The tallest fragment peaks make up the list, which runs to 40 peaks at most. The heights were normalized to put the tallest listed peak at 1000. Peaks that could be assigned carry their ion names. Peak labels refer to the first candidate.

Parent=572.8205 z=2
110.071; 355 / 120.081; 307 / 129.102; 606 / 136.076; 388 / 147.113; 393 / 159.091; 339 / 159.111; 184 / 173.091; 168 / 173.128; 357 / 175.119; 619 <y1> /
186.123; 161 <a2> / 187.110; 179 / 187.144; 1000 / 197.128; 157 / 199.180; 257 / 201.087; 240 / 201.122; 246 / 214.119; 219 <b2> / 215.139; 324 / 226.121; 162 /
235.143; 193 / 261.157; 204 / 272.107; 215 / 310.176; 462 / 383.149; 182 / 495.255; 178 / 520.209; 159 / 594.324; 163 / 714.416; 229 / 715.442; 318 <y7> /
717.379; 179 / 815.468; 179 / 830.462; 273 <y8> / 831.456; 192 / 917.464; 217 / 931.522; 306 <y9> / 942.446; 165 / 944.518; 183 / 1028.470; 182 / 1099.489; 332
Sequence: VNTDGSLVALR
Chance of being right: 90%
Lower-ranked matches: none in contention
Modified residues: none | Calculated monoisotopic mass: 1143.6248 Da | Precursor error: +1.4 ppm | Explained intensity: 17% | Species: Bos taurus | Precursor neutral mass: 1143.626 Da

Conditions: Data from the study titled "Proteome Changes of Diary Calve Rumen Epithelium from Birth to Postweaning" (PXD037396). The sample analysed here came from Bos taurus. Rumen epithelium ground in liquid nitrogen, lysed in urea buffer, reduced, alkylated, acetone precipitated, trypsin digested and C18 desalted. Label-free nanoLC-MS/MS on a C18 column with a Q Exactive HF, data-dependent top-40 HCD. Sample details: strain: Holstein; material: rumen epithelium. Proteins were proteolysed with trypsin. How were the spectra acquired? On Q Exactive HF, using HCD.